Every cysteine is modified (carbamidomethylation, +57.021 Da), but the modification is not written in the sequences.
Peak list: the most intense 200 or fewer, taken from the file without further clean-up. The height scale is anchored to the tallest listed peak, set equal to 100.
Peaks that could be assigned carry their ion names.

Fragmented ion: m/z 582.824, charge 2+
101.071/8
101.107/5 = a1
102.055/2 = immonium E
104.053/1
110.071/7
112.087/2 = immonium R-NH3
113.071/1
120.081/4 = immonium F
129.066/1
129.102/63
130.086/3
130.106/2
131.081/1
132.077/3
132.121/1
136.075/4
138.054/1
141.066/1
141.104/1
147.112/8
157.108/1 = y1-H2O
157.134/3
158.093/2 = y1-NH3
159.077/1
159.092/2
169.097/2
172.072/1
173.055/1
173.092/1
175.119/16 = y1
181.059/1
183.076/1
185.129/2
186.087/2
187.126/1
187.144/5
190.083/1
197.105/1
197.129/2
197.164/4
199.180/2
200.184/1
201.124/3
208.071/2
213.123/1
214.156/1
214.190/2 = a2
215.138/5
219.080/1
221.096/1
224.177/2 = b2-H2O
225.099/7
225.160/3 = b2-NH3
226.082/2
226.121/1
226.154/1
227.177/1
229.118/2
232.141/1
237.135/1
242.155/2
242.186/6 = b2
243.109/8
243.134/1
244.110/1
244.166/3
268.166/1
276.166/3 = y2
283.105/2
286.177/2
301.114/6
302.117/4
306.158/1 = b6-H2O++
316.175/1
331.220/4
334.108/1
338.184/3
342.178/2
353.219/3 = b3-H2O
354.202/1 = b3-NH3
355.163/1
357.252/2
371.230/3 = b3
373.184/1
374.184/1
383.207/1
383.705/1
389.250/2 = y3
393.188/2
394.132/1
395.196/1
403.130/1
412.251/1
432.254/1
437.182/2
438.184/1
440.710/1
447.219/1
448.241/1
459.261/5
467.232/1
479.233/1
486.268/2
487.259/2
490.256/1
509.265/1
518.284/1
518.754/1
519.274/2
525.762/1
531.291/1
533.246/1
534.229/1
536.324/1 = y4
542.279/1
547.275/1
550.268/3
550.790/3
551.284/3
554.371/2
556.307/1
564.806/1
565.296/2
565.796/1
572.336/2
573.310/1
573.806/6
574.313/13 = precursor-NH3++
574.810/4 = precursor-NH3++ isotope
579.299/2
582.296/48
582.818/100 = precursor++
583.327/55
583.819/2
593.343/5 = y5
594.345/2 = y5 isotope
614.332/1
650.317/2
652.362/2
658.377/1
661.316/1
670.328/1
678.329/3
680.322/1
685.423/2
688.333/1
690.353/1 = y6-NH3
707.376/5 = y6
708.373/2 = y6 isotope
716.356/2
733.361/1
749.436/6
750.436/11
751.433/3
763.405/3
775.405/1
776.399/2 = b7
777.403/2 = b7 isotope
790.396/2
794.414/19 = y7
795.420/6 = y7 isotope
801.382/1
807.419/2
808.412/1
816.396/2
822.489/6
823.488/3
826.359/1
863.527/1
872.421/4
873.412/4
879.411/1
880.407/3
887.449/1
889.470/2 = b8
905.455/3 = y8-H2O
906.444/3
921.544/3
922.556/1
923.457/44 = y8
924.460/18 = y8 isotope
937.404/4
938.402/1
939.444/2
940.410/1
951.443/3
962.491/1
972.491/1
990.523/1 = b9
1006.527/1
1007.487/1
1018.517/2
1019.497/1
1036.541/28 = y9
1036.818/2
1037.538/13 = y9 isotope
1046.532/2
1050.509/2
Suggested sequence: KLESNGFITR 0.99
PTMs: none | Formula: C51H85N15O16 | Calculated monoisotopic mass: 1163.6299 Da | Matched intensity: 40% | Bond coverage: 9 of 9 | Neutral mass: 1163.633 Da | Order taken from the database: none
Likely co-fragmented peptide: NQVHLNTPIK (2+), giving y1 147.112, b2 243.109, b3 342.178, y3 357.252, b4 479.233, y5 572.336, y6 685.423

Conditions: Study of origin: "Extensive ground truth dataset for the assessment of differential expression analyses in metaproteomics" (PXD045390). Proteins were cut into peptides with trypsin. Precursors were fragmented using HCD; instrument: Orbitrap Exploris 480.